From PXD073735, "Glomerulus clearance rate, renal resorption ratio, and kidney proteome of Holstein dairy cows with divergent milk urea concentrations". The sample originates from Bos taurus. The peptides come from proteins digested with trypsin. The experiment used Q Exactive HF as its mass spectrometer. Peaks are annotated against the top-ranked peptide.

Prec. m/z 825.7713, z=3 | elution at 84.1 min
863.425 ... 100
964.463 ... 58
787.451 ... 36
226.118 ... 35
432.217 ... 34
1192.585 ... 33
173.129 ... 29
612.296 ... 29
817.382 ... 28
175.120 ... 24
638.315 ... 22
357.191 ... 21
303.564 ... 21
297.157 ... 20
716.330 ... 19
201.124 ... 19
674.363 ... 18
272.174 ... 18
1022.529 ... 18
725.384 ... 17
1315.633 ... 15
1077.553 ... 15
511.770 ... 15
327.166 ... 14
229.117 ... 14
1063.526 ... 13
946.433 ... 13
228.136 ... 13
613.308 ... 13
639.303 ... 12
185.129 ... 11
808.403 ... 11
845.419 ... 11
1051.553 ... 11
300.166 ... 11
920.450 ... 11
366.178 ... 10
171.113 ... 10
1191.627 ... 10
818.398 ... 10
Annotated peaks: {"GL internal": 171.113, "SI-CO internal": 173.129, "SI internal": 201.124, "PQ internal": 226.118, "GLG internal": 228.136, "ID internal": 229.117, "a(2)": 272.174, "PQA internal": 297.157, "b(2)": 300.166, "TPQ internal": 327.166, "b(3)": 357.191, "y(7)++": 432.217, "PQASID internal": 612.296, "y(5)": 638.315, "b(6)": 674.363, "b(7)": 787.451, "y(7)-H2O": 845.419, "y(7)": 863.425, "y(8)": 964.463, "y(19)-NH3++": 1051.553, "y(9)": 1077.553, "y(10)": 1192.585}
Peptide call: IWGLGFLPQASIDLTPQTFNEK 0.90
Mods: none | Intensity explained: 68% | Observed mass: 2474.292 Da | Residues the ladder does not order: I1-W2, L4-F6, P8-I12, P16-Q17, T18-K22